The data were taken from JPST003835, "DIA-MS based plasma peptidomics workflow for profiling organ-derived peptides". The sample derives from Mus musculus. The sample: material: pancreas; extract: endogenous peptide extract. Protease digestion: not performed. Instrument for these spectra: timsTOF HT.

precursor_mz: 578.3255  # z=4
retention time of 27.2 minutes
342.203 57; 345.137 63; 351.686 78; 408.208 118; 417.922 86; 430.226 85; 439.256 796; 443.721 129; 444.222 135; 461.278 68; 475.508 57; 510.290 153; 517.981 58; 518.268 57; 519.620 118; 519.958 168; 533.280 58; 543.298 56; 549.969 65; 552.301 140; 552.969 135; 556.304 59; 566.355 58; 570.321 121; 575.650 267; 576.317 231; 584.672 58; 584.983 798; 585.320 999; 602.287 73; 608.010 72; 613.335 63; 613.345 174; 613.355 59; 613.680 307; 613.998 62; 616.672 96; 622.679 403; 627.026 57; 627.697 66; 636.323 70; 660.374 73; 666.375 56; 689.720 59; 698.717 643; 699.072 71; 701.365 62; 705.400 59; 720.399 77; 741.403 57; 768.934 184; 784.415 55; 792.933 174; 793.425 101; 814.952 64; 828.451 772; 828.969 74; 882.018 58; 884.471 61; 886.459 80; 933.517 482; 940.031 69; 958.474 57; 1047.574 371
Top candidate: SEQTRVNAAKNKTGVAPIIDVV
Conf.: very high, 99%
Elemental formula: C99H172N30O33; Mass error: +1.1 ppm; Intensity explained: 60%; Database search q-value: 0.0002; Source protein: Large ribosomal subunit protein uL15 (Rpl27a, P14115); Location: 83-104; Precursor neutral mass: 2309.273 Da
Peak identities:
ion	m/z
internal IID	342.203
b3	345.137
b7 2+	408.208
internal PIID	439.256
b8 2+	443.721
b8 2+ iso1	444.222
b10 2+	543.298
b17 3+	584.983
b17 3+ iso1	585.320
b5	602.287
y12 2+	613.355
b18 3+	622.679
b19 3+	660.374
b20 3+	698.717
b6	701.365
b15-NH3 2+	784.415
b15 2+	792.933
b16 2+	828.451
b18 2+	933.517
b20 2+	1047.574